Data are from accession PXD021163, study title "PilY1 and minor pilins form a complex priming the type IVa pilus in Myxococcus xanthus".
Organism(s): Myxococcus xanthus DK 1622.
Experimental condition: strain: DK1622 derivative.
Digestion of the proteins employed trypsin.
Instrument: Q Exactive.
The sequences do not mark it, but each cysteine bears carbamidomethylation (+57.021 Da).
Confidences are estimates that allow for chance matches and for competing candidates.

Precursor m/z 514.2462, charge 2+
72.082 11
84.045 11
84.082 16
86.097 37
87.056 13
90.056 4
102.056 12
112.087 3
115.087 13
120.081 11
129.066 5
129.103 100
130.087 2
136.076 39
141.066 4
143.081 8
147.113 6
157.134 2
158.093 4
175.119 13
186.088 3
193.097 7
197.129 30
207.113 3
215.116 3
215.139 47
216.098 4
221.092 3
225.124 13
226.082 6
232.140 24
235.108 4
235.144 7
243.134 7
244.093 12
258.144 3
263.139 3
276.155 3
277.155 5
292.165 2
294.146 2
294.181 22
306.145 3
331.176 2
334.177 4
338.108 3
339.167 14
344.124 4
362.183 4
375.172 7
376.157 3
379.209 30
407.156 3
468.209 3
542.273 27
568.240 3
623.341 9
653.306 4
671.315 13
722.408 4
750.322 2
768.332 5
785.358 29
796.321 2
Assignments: 84.05 = immonium E-H2O, 86.10 = immonium L/I, 87.06 = immonium N, 102.06 = a1, 112.09 = immonium R-NH3, 120.08 = immonium F, 136.08 = immonium Y, 158.09 = y1-NH3, 175.12 = y1, 215.12 = y2-NH3, 215.14 = a2, 216.10 = internal-NE-CO, 225.12 = b2-H2O, 226.08 = internal-NE-H2O, 232.14 = y2, 243.13 = b2, 244.09 = internal-NE, 339.17 = b3-H2O, 362.18 = y3-NH3, 379.21 = y3, 407.16 = internal-NEY, 468.21 = b4-H2O, 542.27 = y4, 653.31 = y5-H2O, 671.32 = y5, 768.33 = y6-NH3, 785.36 = y6
Call: ELNEYFGR
Posterior probability: 99%
Competing matches: n/a
Modified residues: none
Monoisotopic mass: 1026.4771 Da
Error: +0.8 ppm
Matched intensity: 55%
Bonds covered: 6 of 7
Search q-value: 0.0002
Measured neutral mass: 1026.478 Da
Stretches of unproven order: E1-L2